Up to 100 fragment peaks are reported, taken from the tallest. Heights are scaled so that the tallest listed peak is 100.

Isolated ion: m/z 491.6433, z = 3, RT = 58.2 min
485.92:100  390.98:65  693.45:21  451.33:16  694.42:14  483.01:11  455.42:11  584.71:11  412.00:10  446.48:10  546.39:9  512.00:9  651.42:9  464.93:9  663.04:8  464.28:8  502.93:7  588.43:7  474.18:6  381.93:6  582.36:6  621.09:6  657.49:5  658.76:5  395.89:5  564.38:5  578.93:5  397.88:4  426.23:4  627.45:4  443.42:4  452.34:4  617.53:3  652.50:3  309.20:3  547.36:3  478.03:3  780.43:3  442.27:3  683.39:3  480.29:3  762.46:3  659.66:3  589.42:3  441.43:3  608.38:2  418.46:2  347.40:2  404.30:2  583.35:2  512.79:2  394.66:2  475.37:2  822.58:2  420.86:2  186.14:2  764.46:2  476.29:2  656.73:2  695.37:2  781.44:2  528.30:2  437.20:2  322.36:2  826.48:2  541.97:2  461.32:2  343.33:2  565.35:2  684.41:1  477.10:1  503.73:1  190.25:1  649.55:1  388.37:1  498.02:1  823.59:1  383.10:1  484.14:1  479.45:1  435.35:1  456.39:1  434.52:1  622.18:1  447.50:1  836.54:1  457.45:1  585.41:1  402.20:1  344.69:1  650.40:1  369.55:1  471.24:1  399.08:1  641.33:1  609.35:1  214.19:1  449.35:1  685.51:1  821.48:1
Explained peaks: 451.33 (y1); 582.36 (y2); 683.39 (y3); 780.43 (y4); 390.98 (y4^2); 464.28 (y5^2); 546.39 (b2); 693.45 (b3); 395.89 (b4^2); 446.48 (b5^2); 512.00 (b6^2); 564.38 (y2-18); 455.42 (y5-18^2); 485.92 (p-18^3); 452.34 (y1 isotope); 547.36 (b2 isotope); 565.35 (y2-18 isotope); 583.35 (y2 isotope); 684.41 (y3 isotope); 781.44 (y4 isotope)
Candidate: IK[+304.2071]FPTMK[+304.2071], 95%
Mods: a TMTpro tag on K2 and a TMTpro tag on K7 | Theoretical neutral mass: 1471.9082 Da | Error: -0.1 ppm | Share of listed intensity explained: 54% | Protein match: Neuroblast differentiation-associated protein AHNAK (AHNAK, Q09666) | Measured neutral mass: 1471.908 Da

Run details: Species sampled: Homo sapiens. The study used BioID proximity labelling to identify proteins near the receptor tyrosine kinase ALK in neuroblastoma cells. Cells expressing inducible ALK-BirA* fusions were stimulated with ALKAL ligands with or without the ALK inhibitor lorlatinib. Biotinylated proteins were pulled down and quantified by TMT multiplexing. Sample conditions: strain: neuroblastoma cell line expressing inducible ALK-BirA*; material: cells; extract: streptavidin pull-down of biotinylated proteins. Cleaved with trypsin. The spectra come from Orbitrap Fusion Lumos, and fragmentation was by CID. The fragment scans are low resolution (about ±0.5 m/z).